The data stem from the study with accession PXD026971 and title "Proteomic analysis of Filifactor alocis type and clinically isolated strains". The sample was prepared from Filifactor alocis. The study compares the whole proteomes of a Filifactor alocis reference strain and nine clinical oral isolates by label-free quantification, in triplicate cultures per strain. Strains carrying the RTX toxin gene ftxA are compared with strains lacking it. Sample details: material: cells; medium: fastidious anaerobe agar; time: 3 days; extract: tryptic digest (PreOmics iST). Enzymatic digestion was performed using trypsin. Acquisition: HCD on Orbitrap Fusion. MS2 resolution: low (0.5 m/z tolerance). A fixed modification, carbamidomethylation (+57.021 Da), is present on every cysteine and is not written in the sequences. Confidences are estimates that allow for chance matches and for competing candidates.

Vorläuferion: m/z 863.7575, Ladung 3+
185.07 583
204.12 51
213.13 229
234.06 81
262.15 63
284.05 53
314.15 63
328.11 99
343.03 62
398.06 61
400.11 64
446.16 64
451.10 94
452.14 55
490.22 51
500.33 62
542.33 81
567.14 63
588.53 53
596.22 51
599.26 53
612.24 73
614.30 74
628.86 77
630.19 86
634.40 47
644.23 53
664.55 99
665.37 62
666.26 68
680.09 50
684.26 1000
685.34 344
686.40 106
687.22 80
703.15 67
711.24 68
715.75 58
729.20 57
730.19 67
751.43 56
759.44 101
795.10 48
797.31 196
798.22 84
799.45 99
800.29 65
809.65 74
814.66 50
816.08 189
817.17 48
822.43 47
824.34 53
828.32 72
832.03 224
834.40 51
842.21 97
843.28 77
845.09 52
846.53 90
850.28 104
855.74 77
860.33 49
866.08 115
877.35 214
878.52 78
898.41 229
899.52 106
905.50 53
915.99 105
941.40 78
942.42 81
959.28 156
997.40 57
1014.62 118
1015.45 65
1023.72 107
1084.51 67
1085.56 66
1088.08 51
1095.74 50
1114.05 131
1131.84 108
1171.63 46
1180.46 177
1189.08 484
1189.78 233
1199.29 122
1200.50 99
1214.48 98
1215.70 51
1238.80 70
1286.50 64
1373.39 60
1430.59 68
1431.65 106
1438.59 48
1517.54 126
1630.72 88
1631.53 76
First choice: IVDSENTTVLSGSSDSVTIPSHESK [very high]
Mods: none | Chemical formula: C107H177N29O45 | Error: +2.1 ppm | Explained intensity: 57% | Protein match: S-layer domain protein (HMPREF0389_01452, D6GTL4) | Measured neutral mass: 2588.251 Da | Residues the ladder does not order: I1-V2, N6-T7, G12-S13, P20-S21, S24-K25
Assignments:
- 185.07: a2
- 213.13: b2
- 234.06: y2
- 328.11: b3
- 500.33: y4
- 630.19: a6
- 666.26: y6-H2O
- 684.26: y6
- 685.34: y6 13C
- 715.75: y14^2
- 759.44: y15^2 or b7
- 797.31: y7
- 798.22: y7 13C
- 816.08: y16^2
- 842.21: b8-H2O
- 846.53: b17^2
- 860.33: b8
- 898.41: y8
- 899.52: y8 13C
- 915.99: y18^2
- 941.40: b9-H2O
- 942.42: b9-NH3
- 959.28: b9
- 997.40: y9
- 1014.62: y20-H2O^2
- 1023.72: y20^2
- 1084.51: y10
- 1088.08: y21^2
- 1114.05: b22^2
- 1131.84: y22^2
- 1180.46: y23-NH3^2 or y23-H2O^2
- 1189.08: y23^2
- 1199.29: y11
- 1286.50: y12
- 1430.59: y14
- 1517.54: y15
- 1630.72: y16
- 1631.53: y16 13C